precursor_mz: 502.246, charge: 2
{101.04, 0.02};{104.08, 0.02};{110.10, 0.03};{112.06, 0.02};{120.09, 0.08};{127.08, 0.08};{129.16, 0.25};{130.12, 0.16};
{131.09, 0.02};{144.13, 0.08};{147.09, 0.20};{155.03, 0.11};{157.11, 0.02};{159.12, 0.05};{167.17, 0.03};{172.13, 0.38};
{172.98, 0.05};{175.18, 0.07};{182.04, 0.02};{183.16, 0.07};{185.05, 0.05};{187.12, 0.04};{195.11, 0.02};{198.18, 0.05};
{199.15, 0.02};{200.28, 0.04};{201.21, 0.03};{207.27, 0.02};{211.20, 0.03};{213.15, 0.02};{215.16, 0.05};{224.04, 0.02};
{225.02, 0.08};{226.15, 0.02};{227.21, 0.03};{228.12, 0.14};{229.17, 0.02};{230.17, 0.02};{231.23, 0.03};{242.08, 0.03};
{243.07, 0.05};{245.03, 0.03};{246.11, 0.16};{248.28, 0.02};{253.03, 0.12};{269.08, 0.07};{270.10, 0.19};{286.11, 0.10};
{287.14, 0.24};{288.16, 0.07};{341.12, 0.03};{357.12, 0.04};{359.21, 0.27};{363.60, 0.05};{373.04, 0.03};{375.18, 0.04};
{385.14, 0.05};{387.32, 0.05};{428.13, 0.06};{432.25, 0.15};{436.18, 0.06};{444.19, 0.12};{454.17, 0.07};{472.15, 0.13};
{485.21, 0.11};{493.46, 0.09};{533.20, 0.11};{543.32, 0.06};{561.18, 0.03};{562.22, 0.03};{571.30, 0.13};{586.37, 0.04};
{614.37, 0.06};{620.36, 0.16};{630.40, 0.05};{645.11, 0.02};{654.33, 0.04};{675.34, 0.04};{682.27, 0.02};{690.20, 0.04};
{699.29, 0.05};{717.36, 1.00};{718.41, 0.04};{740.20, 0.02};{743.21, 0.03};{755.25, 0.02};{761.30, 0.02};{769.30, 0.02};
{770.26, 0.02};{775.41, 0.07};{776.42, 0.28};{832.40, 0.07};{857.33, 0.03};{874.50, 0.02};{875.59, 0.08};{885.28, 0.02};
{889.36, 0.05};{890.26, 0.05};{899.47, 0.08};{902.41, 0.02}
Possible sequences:
#1 NGDPSTWVK (99%)
Modified residues: none
Formula: C44H66N12O15
Monoisotopic mass: 1002.4771 Da
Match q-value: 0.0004
Precursor neutral mass: 1002.477 Da
Interpreted peaks:
y_1-H2O: 129.16
a_2: 144.13
y_1: 147.09
b_2-NH3: 155.03
Imm-W: 159.12
b_2: 172.13
y_2-H2O: 228.12
y_2: 246.11
b_3-H2O: 269.08
b_3-NH3: 270.10
b_3: 287.14
y_6²⁺: 359.21
y_3: 432.25
b_5-NH3: 454.17
parent-H2O²⁺: 493.46
y_4: 533.20
y_5: 620.36
y_6: 717.36
y_6 13C: 718.41
b_7-H2O: 740.20
y_7: 832.40
b_8: 857.33
y_8: 889.36

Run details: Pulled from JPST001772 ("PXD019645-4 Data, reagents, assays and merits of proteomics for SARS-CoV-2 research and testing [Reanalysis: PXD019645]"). Spectral libraries for DIA and PRM assays of viral proteins were also generated. The sample was digested using trypsin. The mass spectrometer used for acquisition was Orbitrap Fusion Lumos. Fragment m/z values are accurate only to about 0.5.